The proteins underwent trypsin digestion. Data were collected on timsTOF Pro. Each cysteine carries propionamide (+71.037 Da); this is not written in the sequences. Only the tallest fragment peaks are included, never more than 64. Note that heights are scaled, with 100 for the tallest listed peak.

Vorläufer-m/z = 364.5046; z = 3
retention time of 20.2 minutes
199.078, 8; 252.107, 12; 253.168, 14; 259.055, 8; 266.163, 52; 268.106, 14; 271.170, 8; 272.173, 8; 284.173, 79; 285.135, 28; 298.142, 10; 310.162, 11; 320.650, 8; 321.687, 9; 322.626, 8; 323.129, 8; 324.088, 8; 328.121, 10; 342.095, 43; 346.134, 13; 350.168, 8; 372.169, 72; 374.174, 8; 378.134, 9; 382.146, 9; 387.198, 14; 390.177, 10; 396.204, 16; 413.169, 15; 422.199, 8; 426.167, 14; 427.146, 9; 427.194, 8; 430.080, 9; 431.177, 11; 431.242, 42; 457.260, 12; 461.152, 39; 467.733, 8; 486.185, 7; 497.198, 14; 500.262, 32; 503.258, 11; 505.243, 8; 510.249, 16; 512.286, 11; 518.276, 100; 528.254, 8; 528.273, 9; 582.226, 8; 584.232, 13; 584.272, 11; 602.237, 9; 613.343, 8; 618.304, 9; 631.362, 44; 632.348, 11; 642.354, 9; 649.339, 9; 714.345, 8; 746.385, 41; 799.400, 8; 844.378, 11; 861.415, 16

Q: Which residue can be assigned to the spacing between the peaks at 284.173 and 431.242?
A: The residue mass of phenylalanine (F) is 147.068, which matches the gap of 147.069.

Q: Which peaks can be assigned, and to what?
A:
- 284.17: y2 +HK
- 431.24: y3 +F
- 518.28: y4 +S
- 631.36: y5 +L
- 746.39: y6 +D
- 861.42: y7 +D
- 461.15: b4
- 266.16: y2-H2O
- 500.26: y4-H2O
- 613.34: y5-H2O
- 844.38: y7-NH3
- 422.20: y7-H2O++
- 372.17: internal-SFH
- 431.18: internal-DDLS

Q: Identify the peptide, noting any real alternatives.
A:
* TEDDLSFHK - 99%

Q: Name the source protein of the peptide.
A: Tyrosine-protein kinase Fyn (FYN, P06241), residues 97 to 105.

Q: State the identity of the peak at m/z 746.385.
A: The peak at m/z 746.385 belongs to y6, i.e. the last 6 residues (DLSFHK), charge 1+.

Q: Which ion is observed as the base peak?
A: m/z 518.276 = y4; the last 4 residues (SFHK), charge 1+.